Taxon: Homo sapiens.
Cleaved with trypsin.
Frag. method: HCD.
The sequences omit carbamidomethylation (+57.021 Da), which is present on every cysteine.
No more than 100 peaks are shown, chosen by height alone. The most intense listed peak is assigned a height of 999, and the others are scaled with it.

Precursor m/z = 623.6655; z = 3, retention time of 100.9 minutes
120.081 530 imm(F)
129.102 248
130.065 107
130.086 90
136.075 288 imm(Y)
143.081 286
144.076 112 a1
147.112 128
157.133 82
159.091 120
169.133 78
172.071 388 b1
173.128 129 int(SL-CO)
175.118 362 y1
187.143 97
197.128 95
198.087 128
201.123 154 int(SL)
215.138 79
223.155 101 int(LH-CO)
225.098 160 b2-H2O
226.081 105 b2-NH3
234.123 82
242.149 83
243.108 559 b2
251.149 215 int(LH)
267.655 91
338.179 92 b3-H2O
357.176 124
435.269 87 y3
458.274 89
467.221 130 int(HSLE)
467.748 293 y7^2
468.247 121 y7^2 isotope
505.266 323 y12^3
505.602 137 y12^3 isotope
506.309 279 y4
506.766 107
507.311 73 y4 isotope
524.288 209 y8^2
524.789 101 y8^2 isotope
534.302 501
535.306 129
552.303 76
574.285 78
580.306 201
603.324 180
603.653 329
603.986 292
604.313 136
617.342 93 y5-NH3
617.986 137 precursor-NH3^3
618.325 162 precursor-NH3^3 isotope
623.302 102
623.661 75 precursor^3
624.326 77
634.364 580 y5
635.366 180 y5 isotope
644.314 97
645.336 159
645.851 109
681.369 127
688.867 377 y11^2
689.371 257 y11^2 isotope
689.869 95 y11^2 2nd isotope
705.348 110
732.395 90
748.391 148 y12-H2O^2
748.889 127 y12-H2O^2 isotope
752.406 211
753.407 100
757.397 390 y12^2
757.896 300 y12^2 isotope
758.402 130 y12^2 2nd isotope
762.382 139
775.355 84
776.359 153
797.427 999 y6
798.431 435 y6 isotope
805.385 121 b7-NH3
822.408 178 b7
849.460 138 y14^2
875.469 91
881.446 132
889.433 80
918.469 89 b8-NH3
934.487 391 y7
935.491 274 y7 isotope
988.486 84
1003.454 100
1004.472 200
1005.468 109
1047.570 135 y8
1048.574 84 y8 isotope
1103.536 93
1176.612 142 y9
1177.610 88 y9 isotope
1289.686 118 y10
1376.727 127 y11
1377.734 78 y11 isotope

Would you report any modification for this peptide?
Yes, it has carbamylation on the N-terminus.

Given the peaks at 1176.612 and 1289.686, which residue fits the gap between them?
The distance between the peaks is 113.074, which fits the residue mass of leucine or isoleucine (L/I), 113.084.

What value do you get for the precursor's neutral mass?
With 1.00728 as the proton mass, (m/z − 1.00728) × 3 = 1867.975 Da.

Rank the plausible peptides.
[Carbamyl]-QALHSLELHYQAFLR, 0.90